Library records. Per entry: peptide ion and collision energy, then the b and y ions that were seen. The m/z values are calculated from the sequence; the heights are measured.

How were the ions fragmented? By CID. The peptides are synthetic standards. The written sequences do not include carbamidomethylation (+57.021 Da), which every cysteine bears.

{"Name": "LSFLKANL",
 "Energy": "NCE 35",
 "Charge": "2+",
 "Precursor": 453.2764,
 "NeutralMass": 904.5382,
 "mz_array": [201.123,317.182,330.708,348.192,353.218,387.729,396.734,445.277,461.276,558.361,589.371,660.408,705.429,774.451,792.461],
 "intensity_array": [34,2,3,8,23,3,3,18,5,25,2,2,100,12,18],
 "ion": ["b2+","y3+","b6++","b3+","y6++","b7++","y7++","y4+","b4+","y5+","b5+","b6+","y6+","b7+","y7+"]}

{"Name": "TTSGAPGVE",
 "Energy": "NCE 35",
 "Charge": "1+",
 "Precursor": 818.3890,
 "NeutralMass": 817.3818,
 "mz_array": [247.129,401.203,418.193,472.240,529.262,572.267,616.294,671.336],
 "intensity_array": [1,100,1,3,2,3,6,35],
 "ion": ["y2+","y4+","b5+","y5+","y6+","b7+","y7+","b8+"]}

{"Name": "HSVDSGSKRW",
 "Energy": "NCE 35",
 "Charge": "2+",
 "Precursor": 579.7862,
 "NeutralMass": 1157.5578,
 "mz_array": [225.098,324.167,361.198,418.206,439.194,477.741,511.257,526.226,633.347,720.379,798.374,835.406,934.474,1021.506],
 "intensity_array": [42,5,11,5,58,58,58,5,11,100,5,42,68,32],
 "ion": ["b2+","b3+","y2+","y7++","b4+","b9++","y9++","b5+","y5+","y6+","b8+","y7+","y8+","y9+"]}

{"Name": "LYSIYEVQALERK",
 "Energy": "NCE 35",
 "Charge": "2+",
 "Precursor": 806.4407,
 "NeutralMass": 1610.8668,
 "mz_array": [277.155,303.214,364.187,372.722,432.257,477.271,545.341,568.309,616.378,624.851,640.334,668.367,733.388,744.436,749.899,769.377,843.505,868.445,972.547,996.504,1135.611,1180.625,1248.695,1309.667,1335.727,1465.769],
 "intensity_array": [19,26,22,7,15,4,26,33,63,30,11,100,26,85,26,37,67,7,70,11,100,4,15,7,22,11],
 "ion": ["b2+","y2+","b3+","y6++","y3+","b4+","y4+","y9++","y5+","y10++","b5+","y11++","b12++","y6+","y12++","b6+","y7+","b7+","y8+","b8+","y9+","b10+","y10+","b11+","y11+","b12+"]}

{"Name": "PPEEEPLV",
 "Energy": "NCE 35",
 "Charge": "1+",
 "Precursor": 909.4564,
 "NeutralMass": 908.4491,
 "mz_array": [324.155,328.223,453.198,457.266,582.241,586.308,679.293,792.377,812.404],
 "intensity_array": [8,3,22,2,100,1,4,47,11],
 "ion": ["b3+","y3+","b4+","y4+","b5+","y5+","b6+","b7+","y7+"]}

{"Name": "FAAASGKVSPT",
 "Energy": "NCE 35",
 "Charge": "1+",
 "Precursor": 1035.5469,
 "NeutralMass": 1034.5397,
 "mz_array": [361.187,448.219,505.241,531.314,588.335,633.336,675.367,732.404,746.404,817.441,819.436,888.479,916.489],
 "intensity_array": [3,4,4,5,5,22,6,84,4,5,100,1,12],
 "ion": ["b4+","b5+","b6+","y5+","y6+","b7+","y7+","b8+","y8+","y9+","b9+","y10+","b10+"]}

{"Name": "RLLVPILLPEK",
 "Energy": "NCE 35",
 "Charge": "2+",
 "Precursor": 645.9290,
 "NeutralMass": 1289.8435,
 "mz_array": [276.155,373.208,383.277,403.287,454.794,459.829,482.345,486.292,511.336,572.876,599.376,692.482,805.566,809.513,918.650,1134.750,1144.745],
 "intensity_array": [2,46,1,2,2,1,8,7,20,1,4,10,20,7,100,2,8],
 "ion": ["y2+","y3+","b3+","b7++","y8++","b8++","b4+","y4+","y9++","b10++","y5+","b6+","b7+","y7+","b8+","y10+","b10+"]}

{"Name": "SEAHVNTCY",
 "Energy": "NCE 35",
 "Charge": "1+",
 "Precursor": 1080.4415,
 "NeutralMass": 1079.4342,
 "mz_array": [342.112,425.178,443.159,524.246,557.202,638.289,656.271,739.337,793.330,864.367,899.368,993.409],
 "intensity_array": [2,36,3,100,6,54,9,49,51,84,68,1],
 "ion": ["y2+","b4+","y3+","b5+","y4+","b6+","y5+","b7+","y6+","y7+","b8+","y8+"]}

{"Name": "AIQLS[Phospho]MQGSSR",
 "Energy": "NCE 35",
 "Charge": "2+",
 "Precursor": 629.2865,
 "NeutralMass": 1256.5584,
 "mz_array": [185.128,262.151,313.187,349.183,406.204,416.655,426.271,473.197,534.263,537.226,593.768,665.304,724.310,832.302,852.369,909.390,945.386,996.422,1073.445,1083.454],
 "intensity_array": [3,12,33,12,54,3,19,2,51,100,13,16,6,52,17,4,40,7,3,4],
 "ion": ["b2+","y2+","b3+","y3+","y4+","y7++","b4+","y8++","y5+","y9++","y10++","y6+","b6+","y7+","b7+","b8+","y8+","b9+","y9+","b10+"]}

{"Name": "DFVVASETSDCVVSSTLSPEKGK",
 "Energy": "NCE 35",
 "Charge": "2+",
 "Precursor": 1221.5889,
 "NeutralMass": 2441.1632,
 "mz_array": [461.239,532.277,558.325,566.814,616.348,619.309,645.357,696.364,748.351,753.877,758.441,797.393,847.917,849.399,859.488,912.438,936.431,946.520,955.954,1033.552,1041.007,1051.458,1090.541,1120.025,1132.621,1148.536,1164.075,1231.689,1310.557,1391.720,1409.625,1496.657,1506.747,1583.689,1593.779,1684.737,1694.827,1797.821,1823.869,1884.853,1910.901,1981.938],
 "intensity_array": [10,19,66,6,5,7,44,7,14,4,8,4,1,10,29,6,10,34,23,93,35,11,20,11,61,12,57,3,11,100,10,11,19,2,48,4,46,8,14,8,15,17],
 "ion": ["b4+","b5+","y5+","y11++","y12++","b6+","y6+","y13++","b7+","y14++","y7+","y15++","y16++","b8+","y8+","y17++","b9+","y9+","y18++","y10+","y20++","b10+","y21++","b21++","y11+","b22++","y22++","y12+","b12+","y13+","b13+","b14+","y14+","b15+","y15+","b16+","y16+","b17+","y17+","b18+","y18+","y19+"]}

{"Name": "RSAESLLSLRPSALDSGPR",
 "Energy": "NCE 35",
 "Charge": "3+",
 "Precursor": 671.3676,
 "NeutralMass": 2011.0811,
 "mz_array": [416.225,444.220,531.252,557.322,584.825,605.849,628.341,644.336,649.365,684.883,715.373,741.425,757.420,784.941,798.939,802.405,842.455,844.452,849.463,870.966,884.981,899.458,919.492,928.497,957.536],
 "intensity_array": [41,2,1,9,3,5,2,5,7,2,1,3,10,14,100,2,3,2,2,10,11,10,3,11,1],
 "ion": ["y4+","b4+","y5+","b10++","y11++","b11++","y12++","y6+","b12++","y13++","y7+","y14++","b7+","y15++","b15++","y8+","b16++","b8+","y16++","b17++","y17++","y9+","b18++","y18++","b9+"]}